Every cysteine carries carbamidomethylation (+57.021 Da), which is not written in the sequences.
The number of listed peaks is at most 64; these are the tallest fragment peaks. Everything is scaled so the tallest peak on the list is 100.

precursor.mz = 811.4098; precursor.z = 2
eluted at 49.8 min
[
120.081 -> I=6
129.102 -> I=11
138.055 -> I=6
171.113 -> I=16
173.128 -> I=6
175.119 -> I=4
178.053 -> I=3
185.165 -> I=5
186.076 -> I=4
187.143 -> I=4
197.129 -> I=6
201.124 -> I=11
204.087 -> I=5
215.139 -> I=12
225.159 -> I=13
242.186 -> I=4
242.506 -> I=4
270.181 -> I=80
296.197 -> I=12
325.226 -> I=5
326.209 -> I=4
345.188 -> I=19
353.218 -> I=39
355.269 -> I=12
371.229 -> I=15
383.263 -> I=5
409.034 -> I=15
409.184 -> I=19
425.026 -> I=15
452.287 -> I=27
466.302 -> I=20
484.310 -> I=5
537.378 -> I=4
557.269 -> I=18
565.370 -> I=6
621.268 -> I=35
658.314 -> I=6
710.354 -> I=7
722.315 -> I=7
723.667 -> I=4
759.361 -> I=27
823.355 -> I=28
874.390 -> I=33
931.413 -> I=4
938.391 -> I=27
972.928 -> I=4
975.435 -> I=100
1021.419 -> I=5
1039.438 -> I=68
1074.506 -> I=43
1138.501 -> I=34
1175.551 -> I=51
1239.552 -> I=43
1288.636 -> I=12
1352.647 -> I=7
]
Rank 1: LGVLTVTDTTPDSM(ox)R, 0.99
Formula: C67H116N18O26S
Precursor mass error: +1.3 ppm
Bonds covered: 11 of 14
Neutral mass: 1620.805 Da
Order not fixed by the main ion series: L1-G2, P11-D12, S13-M14
Annotated peaks: y1 175.12, y3 409.18, y5 621.27, y6 722.32, y7 823.36, y8 938.39, y9 1039.44, y10 1138.50, y11 1239.55, y12 1352.65, b2 171.11, b3 270.18, b4 383.26, b5 484.31, y3-CH4SO 345.19, y5-CH4SO 557.27, y6-CH4SO 658.31, y7-CH4SO 759.36, y8-CH4SO 874.39, y9-CH4SO 975.44, y9-H2O 1021.42, y10-CH4SO 1074.51, y11-CH4SO 1175.55, y12-CH4SO 1288.64, b5-H2O 466.30, b6-H2O 565.37, a3 242.19, a4 355.27, int(TV-CO) 173.13, int(LT-CO) 187.14, int(LT-H2O) 197.13, int(TV) 201.12, int(LT) 215.14, int(GVLT) 371.23

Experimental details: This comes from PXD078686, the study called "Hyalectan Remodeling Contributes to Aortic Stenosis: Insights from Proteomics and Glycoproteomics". Taxon: Homo sapiens. Recorded for this sample: material: aortic valve leaflet; extract: 4 M guanidine hydrochloride extract (core matrisome), deglycosylated. Digestion protease: trypsin. Fragmentation was carried out by HCD, with Q Exactive HF as the instrument.